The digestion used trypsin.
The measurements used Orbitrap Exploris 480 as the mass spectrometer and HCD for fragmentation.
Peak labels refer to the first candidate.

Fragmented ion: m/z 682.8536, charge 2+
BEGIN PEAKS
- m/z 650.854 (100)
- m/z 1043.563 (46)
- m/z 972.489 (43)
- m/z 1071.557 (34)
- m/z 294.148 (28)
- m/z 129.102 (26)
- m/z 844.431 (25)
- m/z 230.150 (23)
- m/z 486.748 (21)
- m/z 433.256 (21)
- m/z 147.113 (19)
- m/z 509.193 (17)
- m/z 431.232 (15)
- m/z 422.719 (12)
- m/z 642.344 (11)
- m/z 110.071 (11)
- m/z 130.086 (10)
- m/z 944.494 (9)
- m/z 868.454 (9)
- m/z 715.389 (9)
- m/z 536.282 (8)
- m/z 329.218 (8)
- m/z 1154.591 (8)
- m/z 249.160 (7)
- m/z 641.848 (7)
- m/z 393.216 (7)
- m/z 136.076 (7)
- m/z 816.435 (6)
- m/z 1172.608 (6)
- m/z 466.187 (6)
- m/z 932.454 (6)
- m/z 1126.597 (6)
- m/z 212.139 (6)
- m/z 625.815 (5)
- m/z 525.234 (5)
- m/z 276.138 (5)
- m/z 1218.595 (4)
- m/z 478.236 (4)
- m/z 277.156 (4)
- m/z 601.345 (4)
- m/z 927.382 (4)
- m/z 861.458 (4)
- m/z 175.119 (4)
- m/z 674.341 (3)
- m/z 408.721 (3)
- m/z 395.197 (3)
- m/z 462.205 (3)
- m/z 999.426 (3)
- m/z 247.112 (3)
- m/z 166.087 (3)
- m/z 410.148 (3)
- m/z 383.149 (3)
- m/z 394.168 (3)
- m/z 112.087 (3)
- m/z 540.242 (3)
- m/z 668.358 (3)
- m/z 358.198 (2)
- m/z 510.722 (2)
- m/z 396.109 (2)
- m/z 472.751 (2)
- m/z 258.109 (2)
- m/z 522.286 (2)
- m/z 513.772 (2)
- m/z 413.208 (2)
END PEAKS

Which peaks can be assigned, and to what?
112.087 R-NH3 immonium
129.102 y1-H2O
130.086 y1-NH3
136.076 Y immonium
147.113 y1
230.150 y2-CH4SO
247.112 VM(+15.99) internal
249.160 a2
258.109 EQ internal
276.138 y2-H2O
277.156 b2
294.148 y2
329.218 y3-CH4SO
358.198 b6²⁺
393.216 y3
422.719 b7²⁺
433.256 b3
478.236 b8-NH3²⁺
486.748 b8²⁺
536.282 b9²⁺
540.242 PANEQ internal
601.345 b5
650.854 precursor-CH4SO²⁺
674.341 precursor-NH3²⁺
715.389 b6
816.435 a7
844.431 b7
868.454 y8-CH4SO
932.454 y8
944.494 a8
972.489 b8
1043.563 a9
1071.557 b9
1154.591 b10-CH4SO
1218.595 b10

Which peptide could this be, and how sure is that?
LYRPANEQVM(+15.99)K (confidence 0.99)

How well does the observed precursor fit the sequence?
The deviation from the calculated m/z of 682.8532 is +0.6 ppm.

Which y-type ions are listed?
y1, y2, y3 and y8.

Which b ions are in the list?
b2, b3, b5, b6, b7, b8, b9 and b10.

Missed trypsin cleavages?
Count: 0.